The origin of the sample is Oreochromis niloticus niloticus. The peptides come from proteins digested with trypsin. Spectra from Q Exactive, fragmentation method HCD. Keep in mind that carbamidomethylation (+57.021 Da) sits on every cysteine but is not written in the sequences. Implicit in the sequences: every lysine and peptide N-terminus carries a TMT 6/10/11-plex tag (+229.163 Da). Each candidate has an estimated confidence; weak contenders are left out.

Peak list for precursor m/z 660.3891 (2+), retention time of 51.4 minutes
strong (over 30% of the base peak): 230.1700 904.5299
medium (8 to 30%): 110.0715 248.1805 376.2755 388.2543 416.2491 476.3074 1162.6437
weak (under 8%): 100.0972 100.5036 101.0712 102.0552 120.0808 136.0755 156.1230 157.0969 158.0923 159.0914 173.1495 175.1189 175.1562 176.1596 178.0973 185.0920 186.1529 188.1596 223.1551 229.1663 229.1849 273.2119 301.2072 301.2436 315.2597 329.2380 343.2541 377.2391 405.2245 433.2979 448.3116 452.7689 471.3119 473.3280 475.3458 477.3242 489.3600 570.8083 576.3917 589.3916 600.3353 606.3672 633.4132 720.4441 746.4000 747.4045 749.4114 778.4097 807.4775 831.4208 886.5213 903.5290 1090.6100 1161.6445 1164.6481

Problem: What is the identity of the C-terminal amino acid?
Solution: Lysine (K)

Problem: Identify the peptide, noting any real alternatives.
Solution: WPSSGSLK - very high

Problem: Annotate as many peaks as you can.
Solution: y1 at 376.2755, y2 at 489.3600, y3 at 576.3917, y4 at 633.4132, y5 at 720.4441, y6 at 807.4775, y7 at 904.5299, y7^2 at 452.7689, b1 at 416.2491, b3 at 600.3353, b6 at 831.4208, y7-18 at 886.5213, a1 at 388.2543, immonium W at 159.0914, intact tag at 230.1700

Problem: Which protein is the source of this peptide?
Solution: Si:dkey-10o6.2 (si:dkey-10o6.2, I3KEQ2), residues 117 to 124.

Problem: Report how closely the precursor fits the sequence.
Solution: Using the theoretical m/z of 660.3898, one obtains an error of -1.1 ppm.

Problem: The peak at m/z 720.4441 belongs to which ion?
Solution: It is y5 at m/z 720.4441: the last 5 residues (SGSLK), charge 1+.

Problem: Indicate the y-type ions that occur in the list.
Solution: y1, y2, y3, y4, y5, y6 and y7.